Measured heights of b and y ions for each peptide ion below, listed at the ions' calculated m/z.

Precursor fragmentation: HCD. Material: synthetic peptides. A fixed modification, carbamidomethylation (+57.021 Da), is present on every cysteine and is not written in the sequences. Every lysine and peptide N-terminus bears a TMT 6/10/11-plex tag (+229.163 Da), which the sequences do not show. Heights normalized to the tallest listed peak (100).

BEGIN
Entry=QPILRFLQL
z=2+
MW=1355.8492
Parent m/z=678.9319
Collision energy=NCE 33
{260.160, 7} = y2 | {358.229, 100} = b1 | {373.245, 1} = y3 | {419.279, 10} = b5^2+ | {492.813, 4} = b6^2+
{549.355, 10} = b7^2+ | {568.366, 11} = b3 | {613.385, 21} = b8^2+ | {676.414, 3} = y5 | {681.450, 6} = b4
{789.498, 2} = y6 | {902.582, 2} = y7 | {999.635, 60} = y8 | {1097.703, 2} = b7
END

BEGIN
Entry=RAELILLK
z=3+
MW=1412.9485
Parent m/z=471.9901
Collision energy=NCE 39
{193.639, 8} = b1^2+ | {229.158, 2} = b2^2+ | {245.184, 3} = y2^2+ | {293.679, 100} = b3^2+ | {350.221, 43} = b4^2+
{376.276, 88} = y1 | {386.271, 4} = b1 | {406.763, 49} = b5^2+ | {457.308, 2} = b2 | {463.305, 36} = b6^2+
{489.360, 97} = y2 | {519.847, 7} = b7^2+ | {586.351, 18} = b3 | {602.444, 54} = y3 | {699.435, 22} = b4
{715.528, 9} = y4 | {812.519, 18} = b5 | {828.612, 4} = y5 | {925.603, 9} = b6 | {1038.687, 3} = b7
END

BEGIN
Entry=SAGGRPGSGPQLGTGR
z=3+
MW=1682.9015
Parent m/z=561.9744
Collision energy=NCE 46
{175.119, 65} = y1 | {232.140, 16} = y2 | {317.202, 35} = b1 | {329.695, 20} = b5^2+ | {333.188, 8} = y3
{364.706, 6} = y7^2+ | {388.239, 33} = b2 | {390.210, 56} = y4 | {406.732, 3} = b7^2+ | {445.261, 39} = b3
{450.248, 12} = b8^2+ | {478.759, 86} = b9^2+ | {502.282, 40} = b4 | {503.294, 55} = y5 | {513.770, 10} = y11^2+
{527.286, 9} = b10^2+ | {591.315, 46} = b11^2+ | {591.821, 28} = y12^2+ | {631.352, 17} = y6 | {647.857, 9} = b12^2+
{648.842, 6} = y14^2+ | {676.368, 13} = b13^2+ | {684.361, 10} = y15^2+ | {728.405, 38} = y7 | {755.402, 11} = b15^2+
{785.426, 30} = y8 | {872.458, 22} = y9 | {929.480, 37} = y10 | {1026.533, 100} = y11
END